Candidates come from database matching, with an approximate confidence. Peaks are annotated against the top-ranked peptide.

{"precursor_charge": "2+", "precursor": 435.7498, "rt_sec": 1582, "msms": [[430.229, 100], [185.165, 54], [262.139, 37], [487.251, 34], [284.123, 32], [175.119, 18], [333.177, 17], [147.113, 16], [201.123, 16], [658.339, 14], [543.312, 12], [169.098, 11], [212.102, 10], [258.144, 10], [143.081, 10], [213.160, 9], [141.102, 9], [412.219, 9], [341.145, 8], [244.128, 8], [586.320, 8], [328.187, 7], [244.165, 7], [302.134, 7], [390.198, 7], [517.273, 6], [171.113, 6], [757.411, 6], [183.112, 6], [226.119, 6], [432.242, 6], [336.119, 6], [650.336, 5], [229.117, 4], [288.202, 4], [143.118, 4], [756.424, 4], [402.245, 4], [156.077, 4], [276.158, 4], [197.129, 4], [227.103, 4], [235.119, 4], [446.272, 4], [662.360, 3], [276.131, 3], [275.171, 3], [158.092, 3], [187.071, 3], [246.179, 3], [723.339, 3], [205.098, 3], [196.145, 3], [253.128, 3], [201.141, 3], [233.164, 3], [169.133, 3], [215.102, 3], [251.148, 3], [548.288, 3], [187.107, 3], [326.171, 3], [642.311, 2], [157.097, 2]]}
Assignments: y1 +K 147.11 | y2 +D 262.14 | y3 +A 333.18 | y4 +P 430.23 | y5 +I 543.31 | y6 +D 658.34 | y7 +V 757.41 | b2 +LV 213.16 | b3 +D 328.19 | y2-18 244.13 | y4-18 412.22 | a2 185.17 | internal-PA-28 141.10 | internal-PA 169.10 | internal-AD 187.07 | internal-VD-28 187.11 | internal-DI-28 201.12 | internal-VD 215.10 | internal-DI 229.12 | internal-PAD 284.12 | internal-DIP 326.17
Proposed peptide: LVDIPADK (confidence 99%)
Calculated mass: 869.4858 Da
Precursor error: -0.9 ppm
Explained intensity: 60%
Bond coverage: 7 of 7
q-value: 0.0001
Protein's organism: Madurella mycetomatis
Order taken from the database: none

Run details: The biological source of the sample is Madurella mycetomatis. Experimental condition: strain: MM55; material: mycelia; treatment: iron limitation; time: 7 days; medium: iron-deplete yeast nitrogen base with glucose and glutamine, pH 6.5; extract: SDS lysate, FASP tryptic digest. Digestion: trypsin. The mass spectrometer used was Q Exactive, with HCD as the fragmentation method.